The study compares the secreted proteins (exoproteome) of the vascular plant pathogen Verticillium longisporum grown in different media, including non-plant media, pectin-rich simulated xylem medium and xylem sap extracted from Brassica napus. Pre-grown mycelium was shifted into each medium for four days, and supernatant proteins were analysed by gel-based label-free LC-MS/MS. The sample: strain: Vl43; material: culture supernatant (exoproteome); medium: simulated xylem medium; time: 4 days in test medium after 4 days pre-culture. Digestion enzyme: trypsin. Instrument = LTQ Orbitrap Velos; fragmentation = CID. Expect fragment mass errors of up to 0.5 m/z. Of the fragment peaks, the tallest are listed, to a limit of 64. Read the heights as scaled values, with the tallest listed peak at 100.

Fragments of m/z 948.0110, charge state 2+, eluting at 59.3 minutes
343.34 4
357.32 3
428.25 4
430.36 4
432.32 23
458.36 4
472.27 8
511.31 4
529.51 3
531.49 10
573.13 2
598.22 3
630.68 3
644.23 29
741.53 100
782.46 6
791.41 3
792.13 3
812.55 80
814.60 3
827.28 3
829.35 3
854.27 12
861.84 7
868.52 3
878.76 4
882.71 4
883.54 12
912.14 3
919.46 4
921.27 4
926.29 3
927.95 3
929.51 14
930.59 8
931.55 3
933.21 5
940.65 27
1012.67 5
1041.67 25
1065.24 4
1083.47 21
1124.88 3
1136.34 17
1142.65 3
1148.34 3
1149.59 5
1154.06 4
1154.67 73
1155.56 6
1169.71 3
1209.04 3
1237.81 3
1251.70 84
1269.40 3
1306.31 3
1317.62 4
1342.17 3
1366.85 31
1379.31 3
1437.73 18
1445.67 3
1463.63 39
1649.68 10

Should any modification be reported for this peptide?
Modifications to report: none.

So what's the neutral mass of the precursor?
1894.007 Da; that is (m/z − 1.00728) times 2.

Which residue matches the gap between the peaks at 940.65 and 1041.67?
With a residue mass of 101.05, threonine (T) matches the gap of 101.02.

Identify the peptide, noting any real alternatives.
* TAVWADPITGAAPLVWAR (confident)

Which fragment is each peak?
{"a4": 430.36, "y3": 432.32, "b4": 458.36, "b5-H2O": 511.31, "b5": 529.51, "y4": 531.49, "b6": 644.23, "y6": 741.53, "y7": 812.55, "b8": 854.27, "y8": 883.54, "y9": 940.65, "b10": 1012.67, "y10": 1041.67, "b11": 1083.47, "y11": 1154.67, "y11 13C": 1155.56, "y12 or b13": 1251.70, "y13": 1366.85, "y14": 1437.73, "b15": 1463.63, "b16": 1649.68}

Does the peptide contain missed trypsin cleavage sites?
No missed cleavages.

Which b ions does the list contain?
b4, b5, b6, b8, b10, b11, b15 and b16.

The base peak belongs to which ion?
At m/z 741.53 the ion is y6, which denotes the last 6 residues (PLVWAR), charge 1+.

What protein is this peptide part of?
mRNA 5'-phosphatase (BN1723_001339, A0A0G4NNL9), residues 892 to 909 (shared; other genes: 1).